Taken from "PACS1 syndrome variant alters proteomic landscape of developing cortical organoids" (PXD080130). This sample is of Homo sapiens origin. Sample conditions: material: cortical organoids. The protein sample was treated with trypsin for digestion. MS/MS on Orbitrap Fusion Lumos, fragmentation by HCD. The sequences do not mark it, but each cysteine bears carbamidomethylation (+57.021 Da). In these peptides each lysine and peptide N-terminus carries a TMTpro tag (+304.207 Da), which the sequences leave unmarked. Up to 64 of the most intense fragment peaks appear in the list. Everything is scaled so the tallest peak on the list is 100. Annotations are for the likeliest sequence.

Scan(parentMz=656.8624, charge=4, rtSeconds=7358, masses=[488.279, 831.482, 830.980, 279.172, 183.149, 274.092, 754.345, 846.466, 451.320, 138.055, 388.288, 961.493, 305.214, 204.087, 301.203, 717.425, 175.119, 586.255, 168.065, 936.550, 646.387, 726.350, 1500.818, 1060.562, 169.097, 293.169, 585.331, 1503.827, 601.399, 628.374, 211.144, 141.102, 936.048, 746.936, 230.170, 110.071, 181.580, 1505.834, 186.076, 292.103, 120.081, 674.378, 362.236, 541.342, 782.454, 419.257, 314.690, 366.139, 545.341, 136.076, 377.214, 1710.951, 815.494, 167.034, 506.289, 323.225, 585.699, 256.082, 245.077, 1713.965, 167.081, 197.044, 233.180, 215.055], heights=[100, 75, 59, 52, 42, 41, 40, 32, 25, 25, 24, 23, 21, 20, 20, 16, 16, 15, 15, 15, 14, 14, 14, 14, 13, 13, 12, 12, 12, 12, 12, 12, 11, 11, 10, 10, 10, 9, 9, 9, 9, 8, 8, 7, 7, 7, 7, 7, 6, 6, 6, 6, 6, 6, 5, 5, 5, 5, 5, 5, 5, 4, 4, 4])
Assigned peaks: y1 (175.119) | y5 (545.341) | y6 (646.387) | y7 (717.425) | y8 (846.466) | y9 (961.493) | y10 (1060.562) | y11++ (746.936) | y12++ (782.454) | y13++ (830.980) | y15++ (936.048) | b1 (362.236) | b2 (419.257) | b3 (586.255) | b5 (754.345) | y6-H2O (628.374) | y6-H2O++ (314.690) | b3-H3PO4 (488.279) | b4-H3PO4 (585.331) | a5 (726.350) | int PAK (601.399) | int PAKVD (815.494) | tag ion (305.214) | y13++ isotope (831.482) | y15++ isotope (936.550)
ID: GGS(ph)PAPLPAKVDEATSGLIR
Match probability: 99%
Chemical formula: C100[13C]14H193N26[15N]4O37P
Theoretical neutral mass: 2623.4232 Da
Mass error: -1.0 ppm
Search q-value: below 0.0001
Organism: Homo sapiens
Measured neutral mass: 2623.420 Da